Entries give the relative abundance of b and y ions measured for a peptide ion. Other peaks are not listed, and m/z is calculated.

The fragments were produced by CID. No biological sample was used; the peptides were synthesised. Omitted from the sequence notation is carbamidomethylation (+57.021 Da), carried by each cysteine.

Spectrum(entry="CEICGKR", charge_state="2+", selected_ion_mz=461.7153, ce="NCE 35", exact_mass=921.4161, mz_array=[175.119, 290.081, 303.214, 317.179, 360.235, 381.700, 403.165, 520.266, 563.195, 620.217, 633.350, 748.312], intensity_array=[918, 676, 114, 91, 263, 396, 713, 880, 319, 480, 999, 949], annotation=["y1", "b2", "y2", "y5^2", "y3", "y6^2", "b3", "y4", "b4", "b5", "y5", "b6"])

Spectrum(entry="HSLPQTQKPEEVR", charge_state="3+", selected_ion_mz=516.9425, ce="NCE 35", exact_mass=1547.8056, mz_array=[175.119, 202.119, 218.121, 225.098, 266.640, 274.187, 282.150, 315.166, 332.674, 338.182, 379.214, 396.704, 403.230, 435.235, 443.243, 460.751, 493.767, 509.277, 532.273, 557.796, 563.294, 573.799, 606.323, 629.325, 638.320, 662.865, 664.341, 687.854, 706.381, 757.420, 792.400, 885.479, 920.495, 986.527, 1114.585, 1146.590, 1211.638], intensity_array=[46, 2, 7, 127, 3, 130, 17, 130, 44, 90, 89, 6, 61, 35, 59, 21, 68, 26, 30, 25, 137, 24, 541, 999, 43, 350, 83, 20, 628, 124, 208, 26, 21, 21, 3, 1, 2], annotation=["y1", "y3^2", "b4^2", "b2", "y4^2", "y2", "b5^2", "y5^2", "b6^2", "b3", "y6^2", "b7^2", "y3", "b4", "y7^2", "b8^2", "y8^2", "b9^2", "y4", "y9^2", "b5", "b10^2", "y10^2", "y5", "b11^2", "y11^2", "b6", "b12^2", "y12^2", "y6", "b7", "y7", "b8", "y8", "y9", "b10", "y10"])

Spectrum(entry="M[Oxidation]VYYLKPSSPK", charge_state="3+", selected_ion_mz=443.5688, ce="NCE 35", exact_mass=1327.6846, mz_array=[147.113, 166.102, 209.618, 244.166, 247.111, 258.145, 322.192, 331.198, 378.734, 410.174, 418.230, 456.238, 460.266, 515.282, 541.798, 543.270, 573.238, 591.332, 643.377, 686.322, 756.461, 814.417, 911.470, 998.502, 1085.534], intensity_array=[27, 6, 2, 11, 84, 115, 94, 15, 127, 51, 35, 8, 196, 248, 999, 34, 22, 104, 13, 88, 22, 4, 2, 3, 2], annotation=["y1", "y3^2", "y4^2", "y2", "b2", "y5^2", "y6^2", "y3", "y7^2", "b3", "y4", "b7^2", "y8^2", "y5", "y9^2", "b9^2", "b4", "y10^2", "y6", "b5", "y7", "b6", "b7", "b8", "b9"])